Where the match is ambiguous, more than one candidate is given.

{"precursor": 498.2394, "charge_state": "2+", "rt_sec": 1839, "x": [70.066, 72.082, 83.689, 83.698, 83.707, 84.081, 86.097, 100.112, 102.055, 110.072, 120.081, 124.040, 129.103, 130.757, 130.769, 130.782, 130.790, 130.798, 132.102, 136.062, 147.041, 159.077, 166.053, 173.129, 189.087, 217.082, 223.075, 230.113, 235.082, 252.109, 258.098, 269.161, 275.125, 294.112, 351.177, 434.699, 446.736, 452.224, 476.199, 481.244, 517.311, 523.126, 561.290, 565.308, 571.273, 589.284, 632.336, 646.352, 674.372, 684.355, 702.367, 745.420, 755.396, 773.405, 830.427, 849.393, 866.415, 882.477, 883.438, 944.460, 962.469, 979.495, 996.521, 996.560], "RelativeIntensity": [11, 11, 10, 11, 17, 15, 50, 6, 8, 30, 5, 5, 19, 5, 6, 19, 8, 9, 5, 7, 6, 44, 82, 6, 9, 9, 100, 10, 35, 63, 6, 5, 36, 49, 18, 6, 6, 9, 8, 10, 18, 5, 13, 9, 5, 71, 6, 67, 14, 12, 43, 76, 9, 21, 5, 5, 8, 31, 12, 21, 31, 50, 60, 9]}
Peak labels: imm(L/I) 86.097; y1-CH4SO 102.055; imm(H) 110.072; y2-CH4SO 159.077; y1 166.053; y2 223.075; y3-CH4SO 230.113; b2 275.125; y3 294.112; internal HSNL 452.224; b4 476.199; a5 561.290; b5-H2O 571.273; b5 589.284; a6 674.372; b6-H2O 684.355; b6 702.367; b7-H2O 755.396; b7 773.405; b8 830.427
Suggested sequence: HHSNLIAGM[+15.9949] (99%)
Precursor mass error: -1.2 ppm | Bond coverage: 6 of 8 | Protein match: Long-chain-fatty-acid--CoA ligase 4 (ACSL4, O60488) | Position in protein: 291-299 | Organism: Homo sapiens | Measured neutral mass: 994.464 Da
Apparently also in the isolation window: NHVEGTARL/2 at m/z 498.77, with y1 132.102; b2 252.109; b3 351.177; y5 517.311; y6 646.352; y7 745.420; y8 882.477

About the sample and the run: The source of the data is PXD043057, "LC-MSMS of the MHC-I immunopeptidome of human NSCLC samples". The material is from Homo sapiens. Sample conditions: material: lung tumor tissue; clinical group: non-small cell lung carcinoma; extract: MHC class I immunoprecipitation (W6/32), eluted peptides. These are peptides measured without any protease digest. The mass spectrometer used for acquisition was orbitrap.